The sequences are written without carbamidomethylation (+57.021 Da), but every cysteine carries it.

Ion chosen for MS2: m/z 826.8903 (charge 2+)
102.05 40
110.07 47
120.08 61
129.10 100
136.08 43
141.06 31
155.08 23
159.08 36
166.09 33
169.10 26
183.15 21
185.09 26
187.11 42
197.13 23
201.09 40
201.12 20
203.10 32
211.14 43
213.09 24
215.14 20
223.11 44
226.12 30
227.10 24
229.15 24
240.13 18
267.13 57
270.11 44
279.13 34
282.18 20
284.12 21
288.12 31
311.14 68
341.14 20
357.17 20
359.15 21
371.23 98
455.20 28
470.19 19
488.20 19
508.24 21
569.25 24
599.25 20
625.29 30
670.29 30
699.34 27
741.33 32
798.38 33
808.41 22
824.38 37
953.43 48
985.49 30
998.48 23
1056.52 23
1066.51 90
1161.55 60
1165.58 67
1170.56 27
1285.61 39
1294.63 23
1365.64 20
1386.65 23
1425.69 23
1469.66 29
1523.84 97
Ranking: {"GTEAEVLERANDTTF": "99%"}
Molecular formula: C69H109N19O28 | Theoretical neutral mass: 1651.7689 Da | Precursor mass error: -1.8 ppm | Share of listed intensity explained: 38% | Backbone bonds with an ion: 13 of 14 | Source protein: 4-trimethylaminobutyraldehyde dehydrogenase (Aldh9a1, Q9JLJ2) | Residues: 403-417 | Residues the ladder does not order: D12-T13
Identified fragments:
102.05  E immonium
120.08  F immonium
141.06  b2-18
159.08  b2
166.09  y1
267.13  y2
270.11  b3-18
288.12  b3
341.14  b4-18
359.15  b4
470.19  b5-18
488.20  b5
569.25  b6-18
798.38  y14^2+
824.38  y7
953.43  y8
985.49  b9
1056.52  b10
1066.51  y9
1165.58  y10
1170.56  b11
1294.63  y11
1365.64  y12
1386.65  b13

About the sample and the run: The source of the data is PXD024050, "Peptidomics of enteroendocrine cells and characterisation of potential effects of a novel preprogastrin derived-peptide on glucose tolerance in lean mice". Taxonomy: Mus musculus. No protease was added before measurement. The instrument in this experiment was Q Exactive.